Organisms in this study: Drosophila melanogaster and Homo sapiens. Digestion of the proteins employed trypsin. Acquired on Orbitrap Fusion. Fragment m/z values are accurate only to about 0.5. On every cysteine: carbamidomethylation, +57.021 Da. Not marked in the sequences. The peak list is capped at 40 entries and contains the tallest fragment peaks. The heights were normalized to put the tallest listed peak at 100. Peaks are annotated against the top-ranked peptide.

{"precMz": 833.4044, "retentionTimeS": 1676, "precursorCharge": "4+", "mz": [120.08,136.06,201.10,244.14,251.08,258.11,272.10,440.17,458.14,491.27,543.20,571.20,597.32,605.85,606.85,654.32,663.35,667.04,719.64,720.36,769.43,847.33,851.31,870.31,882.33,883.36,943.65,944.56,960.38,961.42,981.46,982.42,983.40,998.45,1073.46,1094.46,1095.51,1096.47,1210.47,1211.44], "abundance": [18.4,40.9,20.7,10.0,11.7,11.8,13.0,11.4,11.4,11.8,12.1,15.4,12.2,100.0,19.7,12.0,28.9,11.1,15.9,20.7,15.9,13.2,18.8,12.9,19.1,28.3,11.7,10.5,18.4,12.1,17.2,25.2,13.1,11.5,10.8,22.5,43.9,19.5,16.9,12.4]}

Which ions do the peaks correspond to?
y3 +HQR at 440.17 | y5 +TL at 654.32 | y7 +SE at 870.31 | y8 +Q at 998.45 | y10 +PD at 1210.47 | y10^2 at 605.85 | y11^2 +D at 663.35 | y13^2 +VL at 769.43 | y14^2 +Y at 851.31 | b2 +YS at 251.08 | b8 at 847.33 | b9 +I at 960.38 | b10 +I at 1073.46 | y8-NH3 at 981.46 | y9-H2O at 1095.51 | F immonium at 120.08 | Y immonium at 136.06 | b9 M+1 at 961.42 | y9-H2O M+1 at 1096.47 | y10 M+1 at 1211.44

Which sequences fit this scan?
- YSFAAVHAIINEQGEYVLDPDQSETLHQR, 0.99

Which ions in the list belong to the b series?
b2, b8, b9 and b10.

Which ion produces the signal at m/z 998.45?
The peak at m/z 998.45 belongs to y8, i.e. the last 8 residues (QSETLHQR), charge 1+.

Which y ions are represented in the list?
y3, y5, y7, y8, y10, y11, y13 and y14.

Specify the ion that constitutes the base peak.
Ion: y10^2. m/z: 605.85. Corresponds to the last 10 residues (PDQSETLHQR), charge 2+.